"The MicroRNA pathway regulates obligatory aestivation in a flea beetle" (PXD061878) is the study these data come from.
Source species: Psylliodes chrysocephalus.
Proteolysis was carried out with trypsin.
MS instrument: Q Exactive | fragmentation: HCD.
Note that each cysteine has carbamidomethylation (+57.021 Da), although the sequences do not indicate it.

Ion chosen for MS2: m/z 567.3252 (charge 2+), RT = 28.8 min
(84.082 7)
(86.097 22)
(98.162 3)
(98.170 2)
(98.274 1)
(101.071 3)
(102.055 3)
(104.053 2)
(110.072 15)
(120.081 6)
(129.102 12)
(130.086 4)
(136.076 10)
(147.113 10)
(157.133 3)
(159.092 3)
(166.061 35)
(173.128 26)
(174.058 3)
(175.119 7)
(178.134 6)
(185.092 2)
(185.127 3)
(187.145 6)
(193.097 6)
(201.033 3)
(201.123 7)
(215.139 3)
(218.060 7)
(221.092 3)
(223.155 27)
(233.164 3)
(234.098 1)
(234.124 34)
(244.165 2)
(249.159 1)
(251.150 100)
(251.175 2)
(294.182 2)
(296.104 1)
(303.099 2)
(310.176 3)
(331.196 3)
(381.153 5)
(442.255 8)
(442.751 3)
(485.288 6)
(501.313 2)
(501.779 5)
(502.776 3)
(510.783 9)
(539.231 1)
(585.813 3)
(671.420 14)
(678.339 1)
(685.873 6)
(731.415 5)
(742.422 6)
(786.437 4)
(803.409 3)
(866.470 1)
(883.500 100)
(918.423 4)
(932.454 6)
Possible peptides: {"LHPDGLAALAR": 0.99}
Formula: C50H84N16O14
Theoretical neutral mass: 1132.6353 Da
Error: +0.5 ppm
Share of listed intensity explained: 53%
Bond coverage: 5 of 10
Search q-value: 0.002
Protein: Uncharacterized protein (PSYICH_LOCUS2717, A0A9P0CF01)
Protein positions: 110-120
Organism: Psylliodes chrysocephalus
Measured neutral mass: 1132.636 Da
Interpreted peaks:
b2	251.150
y9	883.500
a2	223.155
Imm-L/I	86.097
Imm-H	110.072
y7	671.420
y10^2	510.783
y9^2	442.255
y1	175.119
y10-H2O^2	501.779
int. LA-CO	157.133
int. LA	185.127
y5	501.313
y9-NH3	866.470